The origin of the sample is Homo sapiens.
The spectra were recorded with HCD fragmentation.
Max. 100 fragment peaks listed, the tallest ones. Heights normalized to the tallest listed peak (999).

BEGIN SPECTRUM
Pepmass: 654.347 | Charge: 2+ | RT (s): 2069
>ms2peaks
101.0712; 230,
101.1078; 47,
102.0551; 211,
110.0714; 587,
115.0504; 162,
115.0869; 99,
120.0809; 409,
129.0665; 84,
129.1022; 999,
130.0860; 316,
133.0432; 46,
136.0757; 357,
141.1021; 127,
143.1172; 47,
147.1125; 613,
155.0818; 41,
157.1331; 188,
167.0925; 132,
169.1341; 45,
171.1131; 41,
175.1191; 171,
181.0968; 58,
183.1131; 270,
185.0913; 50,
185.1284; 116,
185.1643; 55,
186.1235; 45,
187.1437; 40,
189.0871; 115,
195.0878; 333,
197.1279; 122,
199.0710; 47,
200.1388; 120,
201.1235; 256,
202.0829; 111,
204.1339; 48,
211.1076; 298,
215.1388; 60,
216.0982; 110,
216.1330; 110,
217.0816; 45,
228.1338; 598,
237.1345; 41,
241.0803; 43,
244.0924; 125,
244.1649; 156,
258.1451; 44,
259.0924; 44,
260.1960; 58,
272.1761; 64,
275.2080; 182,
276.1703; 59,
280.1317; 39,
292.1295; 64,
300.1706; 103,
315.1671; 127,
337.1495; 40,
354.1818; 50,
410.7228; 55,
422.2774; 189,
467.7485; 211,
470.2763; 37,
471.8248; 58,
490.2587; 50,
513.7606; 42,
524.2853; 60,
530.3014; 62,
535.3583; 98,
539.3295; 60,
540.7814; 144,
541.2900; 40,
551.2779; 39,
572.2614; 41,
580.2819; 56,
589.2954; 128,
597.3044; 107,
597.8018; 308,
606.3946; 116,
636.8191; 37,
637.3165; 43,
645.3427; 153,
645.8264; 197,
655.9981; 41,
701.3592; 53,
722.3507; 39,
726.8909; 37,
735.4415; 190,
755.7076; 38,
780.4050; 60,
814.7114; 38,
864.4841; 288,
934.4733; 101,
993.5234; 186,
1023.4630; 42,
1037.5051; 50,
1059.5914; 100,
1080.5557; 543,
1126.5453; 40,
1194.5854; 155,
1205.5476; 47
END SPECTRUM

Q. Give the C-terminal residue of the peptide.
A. K, lysine.

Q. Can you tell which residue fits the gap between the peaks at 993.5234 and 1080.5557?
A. Difference 87.0323, in line with serine (S) (residue mass 87.0320).

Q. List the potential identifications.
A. LNSEEEALFKK
How sure: near certain, 99%

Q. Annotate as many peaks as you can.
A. y1 147.1125, y2 275.2080, y3 422.2774, y4 535.3583, y5 606.3946, y6 735.4415, y7 864.4841, y8 993.5234, y9 1080.5557, y9++ 540.7814, y10 1194.5854, y10++ 597.8018, b2 228.1338, b3 315.1671, y1-H2O 129.1022, y1-NH3 130.0860, y10-NH3++ 589.2954, b2-NH3 211.1076, a2 200.1388, prec-H2O++ 645.3427, prec-NH3++ 645.8264, imm(K) 101.1078, imm(E) 102.0551, imm(F) 120.0809

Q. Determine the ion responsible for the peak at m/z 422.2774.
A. The ion observed at m/z 422.2774 is y3. It represents the last 3 residues (FKK), charge 1+.